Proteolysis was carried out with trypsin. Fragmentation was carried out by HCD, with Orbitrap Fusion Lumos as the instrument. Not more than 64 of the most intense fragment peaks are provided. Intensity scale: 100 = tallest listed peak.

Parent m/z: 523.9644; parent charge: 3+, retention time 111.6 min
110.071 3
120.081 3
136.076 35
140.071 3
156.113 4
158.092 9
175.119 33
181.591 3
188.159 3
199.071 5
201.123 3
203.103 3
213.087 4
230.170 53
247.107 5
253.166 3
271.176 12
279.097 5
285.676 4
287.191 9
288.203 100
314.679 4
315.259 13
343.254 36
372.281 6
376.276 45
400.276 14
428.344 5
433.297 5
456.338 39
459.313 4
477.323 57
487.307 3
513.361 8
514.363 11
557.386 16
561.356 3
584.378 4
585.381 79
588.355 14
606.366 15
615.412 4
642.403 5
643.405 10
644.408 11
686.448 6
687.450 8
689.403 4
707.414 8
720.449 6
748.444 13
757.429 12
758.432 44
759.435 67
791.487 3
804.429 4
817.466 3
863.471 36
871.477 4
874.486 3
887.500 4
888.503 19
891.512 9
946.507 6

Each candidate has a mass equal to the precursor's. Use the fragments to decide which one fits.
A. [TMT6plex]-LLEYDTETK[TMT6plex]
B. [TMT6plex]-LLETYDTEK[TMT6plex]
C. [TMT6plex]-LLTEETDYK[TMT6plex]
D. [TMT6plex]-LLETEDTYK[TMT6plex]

A, namely [TMT6plex]-LLEYDTETK[TMT6plex]. A count of matched b and y ions gives 9 for A, 6 for B, 4 for C and 4 for D.

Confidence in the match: 99%
Explained peaks: Y immonium at 136.08 | intact tag at 230.17 | YD internal at 279.10 | a1 at 315.26 | b1 at 343.25 | y1 at 376.28 | a2 at 428.34 | b2 at 456.34 | y2-H2O at 459.31 | y2 at 477.32 | a3 at 557.39 | b3 at 585.38 | y3-H2O at 588.36 | y3 at 606.37 | y4-H2O at 689.40 | y4 at 707.41 | a4 at 720.45 | b4 at 748.44 | y5-H2O at 804.43 | b5 at 863.47 | b6-H2O at 946.51